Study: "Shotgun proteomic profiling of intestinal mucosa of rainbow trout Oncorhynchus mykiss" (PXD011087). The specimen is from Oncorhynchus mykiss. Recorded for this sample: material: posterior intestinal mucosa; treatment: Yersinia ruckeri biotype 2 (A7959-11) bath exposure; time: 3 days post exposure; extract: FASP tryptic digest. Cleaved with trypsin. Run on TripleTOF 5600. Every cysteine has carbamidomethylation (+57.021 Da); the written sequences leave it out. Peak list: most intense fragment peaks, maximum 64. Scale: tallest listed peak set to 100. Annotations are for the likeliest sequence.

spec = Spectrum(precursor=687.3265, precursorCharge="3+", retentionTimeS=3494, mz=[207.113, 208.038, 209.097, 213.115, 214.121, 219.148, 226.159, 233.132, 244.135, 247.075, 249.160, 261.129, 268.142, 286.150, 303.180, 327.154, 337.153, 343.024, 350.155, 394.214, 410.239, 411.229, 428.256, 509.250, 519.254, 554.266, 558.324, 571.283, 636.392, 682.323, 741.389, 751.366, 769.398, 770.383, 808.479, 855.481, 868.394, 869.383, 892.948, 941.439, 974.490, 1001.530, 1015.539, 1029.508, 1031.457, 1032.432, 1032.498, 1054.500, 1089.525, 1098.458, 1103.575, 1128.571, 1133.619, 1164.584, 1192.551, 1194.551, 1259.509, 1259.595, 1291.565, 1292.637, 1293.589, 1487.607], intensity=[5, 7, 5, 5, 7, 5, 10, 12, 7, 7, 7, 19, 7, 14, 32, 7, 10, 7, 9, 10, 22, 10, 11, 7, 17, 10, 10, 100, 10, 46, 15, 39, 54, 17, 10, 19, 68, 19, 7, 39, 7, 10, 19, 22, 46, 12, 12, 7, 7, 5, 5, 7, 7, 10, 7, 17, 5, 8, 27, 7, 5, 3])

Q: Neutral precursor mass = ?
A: Taking the proton mass 1.00728 off the m/z and then multiplying by 3 gives 2058.958 Da.

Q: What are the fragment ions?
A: 268.14 b2-H2O+ | 286.15 b2+ | 303.18 y2+ | 519.25 y4+ | 554.27 b5-NH3+ | 571.28 b5+ | 682.32 y5+ | 741.39 a7+ | 751.37 b7-H2O+ | 769.40 b7+ | 868.39 y6+ | 1029.51 b9+ | 1031.46 y7+ | 1192.55 b10+ | 1291.57 y9+

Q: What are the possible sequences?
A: REGIDPTPYYWYTDQR 90%